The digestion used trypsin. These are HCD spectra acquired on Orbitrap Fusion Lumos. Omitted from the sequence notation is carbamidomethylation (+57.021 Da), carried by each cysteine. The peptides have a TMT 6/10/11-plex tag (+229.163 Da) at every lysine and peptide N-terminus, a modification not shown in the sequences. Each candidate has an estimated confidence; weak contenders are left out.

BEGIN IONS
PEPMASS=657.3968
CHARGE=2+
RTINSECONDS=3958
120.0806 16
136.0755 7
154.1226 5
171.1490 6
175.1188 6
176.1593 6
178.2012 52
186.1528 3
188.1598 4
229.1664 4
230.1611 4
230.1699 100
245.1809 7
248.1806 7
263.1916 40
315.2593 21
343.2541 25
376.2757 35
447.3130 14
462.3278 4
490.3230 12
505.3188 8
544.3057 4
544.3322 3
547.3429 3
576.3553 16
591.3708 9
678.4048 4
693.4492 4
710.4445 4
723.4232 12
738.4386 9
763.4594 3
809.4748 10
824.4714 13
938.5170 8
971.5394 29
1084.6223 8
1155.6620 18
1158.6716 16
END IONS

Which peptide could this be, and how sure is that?
IFTFAEK (very high, 99%)

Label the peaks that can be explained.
{"immonium F": 120.0806, "cleaved tag": 230.1699, "a1+": 315.2593, "b1+": 343.2541, "y1+": 376.2757, "a2+": 462.3278, "b2+": 490.3230, "y2+": 505.3188, "y3+": 576.3553, "b3+": 591.3708, "a4+": 710.4445, "y4+": 723.4232, "b4+": 738.4386, "b5+": 809.4748, "y5+": 824.4714, "b6+": 938.5170, "y6+": 971.5394}